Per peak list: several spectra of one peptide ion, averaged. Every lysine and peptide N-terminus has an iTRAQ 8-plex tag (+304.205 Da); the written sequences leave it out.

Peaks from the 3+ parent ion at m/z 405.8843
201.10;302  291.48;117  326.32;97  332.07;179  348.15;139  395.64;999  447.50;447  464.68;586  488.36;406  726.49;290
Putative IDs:
* ANEDGHIR - 0.90
Source protein: Tripeptidyl-peptidase 2 (TPP2, F4JVN6)
Organism: Arabidopsis thaliana
Order not fixed by the main ion series: A1-N2, E3-H6, I7-R8
Peak annotations:
201.10;302[n/a]  291.48;117[n/a]  326.32;97[n/a]  332.07;179[n/a]  348.15;139[a1]  395.64;999[n/a]  447.50;447[n/a]  464.68;586[b6++]  488.36;406[n/a]  726.49;290[y6]

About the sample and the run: Species of origin: Arabidopsis thaliana. Spectra were acquired by CID fragmentation. The fragment scans are low resolution (about ±0.5 m/z).